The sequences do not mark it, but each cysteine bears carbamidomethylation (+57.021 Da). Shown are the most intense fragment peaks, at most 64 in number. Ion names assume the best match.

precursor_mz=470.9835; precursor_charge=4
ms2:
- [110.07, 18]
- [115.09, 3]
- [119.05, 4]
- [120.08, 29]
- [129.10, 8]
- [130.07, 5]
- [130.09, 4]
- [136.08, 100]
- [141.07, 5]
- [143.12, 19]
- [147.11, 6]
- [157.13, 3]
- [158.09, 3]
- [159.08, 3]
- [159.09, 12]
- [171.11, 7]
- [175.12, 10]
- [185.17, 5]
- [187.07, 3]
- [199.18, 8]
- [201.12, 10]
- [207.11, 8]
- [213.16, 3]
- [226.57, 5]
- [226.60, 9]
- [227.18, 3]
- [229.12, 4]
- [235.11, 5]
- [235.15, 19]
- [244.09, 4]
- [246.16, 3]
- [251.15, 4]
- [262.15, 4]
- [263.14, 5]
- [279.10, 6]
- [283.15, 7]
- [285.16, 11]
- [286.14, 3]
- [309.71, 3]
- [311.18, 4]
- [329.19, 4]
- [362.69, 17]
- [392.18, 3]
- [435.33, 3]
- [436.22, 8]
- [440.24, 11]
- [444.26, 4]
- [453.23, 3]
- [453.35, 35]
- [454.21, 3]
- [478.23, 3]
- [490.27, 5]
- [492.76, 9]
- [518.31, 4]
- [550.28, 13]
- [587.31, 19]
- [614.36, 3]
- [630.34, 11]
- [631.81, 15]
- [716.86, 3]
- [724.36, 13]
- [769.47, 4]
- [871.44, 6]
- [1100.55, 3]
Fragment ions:
ion	m/z
y1 +R	175.12
y2 +A	246.16
y4 +GH	440.24
y5 +F	587.31
y6 +H	724.36
y6++	362.69
y7 +F	871.44
y7++	436.22
y8++ +L	492.76
y9++ +D	550.28
y10++ +Y	631.81
y12++ +GI	716.86
b2 +VY	263.14
y1-NH3	158.09
a2	235.15
internal GI-CO	143.12
internal AD-CO	159.08
internal GI	171.11
internal AD	187.07
internal DL-CO	201.12
internal YA-CO	207.11
internal DL	229.12
internal YA	235.11
internal ADG	244.09
internal YD	279.10
internal DGI	286.14
internal IYD	392.18
imm H	110.07
imm F	120.08
imm Y	136.08
Candidate peptides:
#1 VYADGIYDLFHFGHAR 0.99
Calculated monoisotopic mass: 1879.9006 Da
Explained intensity: 65%
Cleavages seen: 11 of 15
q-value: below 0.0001
Stretches of unproven order: V1-Y2, A3-D4, G5-I6, G13-H14

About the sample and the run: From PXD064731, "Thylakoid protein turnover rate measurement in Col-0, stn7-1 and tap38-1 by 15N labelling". Sample from Arabidopsis thaliana. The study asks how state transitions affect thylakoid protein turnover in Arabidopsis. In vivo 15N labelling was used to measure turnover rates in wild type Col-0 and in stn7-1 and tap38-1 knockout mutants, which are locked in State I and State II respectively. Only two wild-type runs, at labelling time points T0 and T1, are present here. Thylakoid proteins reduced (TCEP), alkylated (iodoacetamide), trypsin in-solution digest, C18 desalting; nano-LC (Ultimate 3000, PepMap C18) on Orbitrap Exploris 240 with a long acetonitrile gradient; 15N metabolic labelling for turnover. Recorded for this sample: strain: Col-0; genotype: wild type; treatment: 15N metabolic labelling. Peptides were generated by digestion with trypsin. The peptide ions were fragmented by HCD; the mass spectrometer was Orbitrap Exploris 240.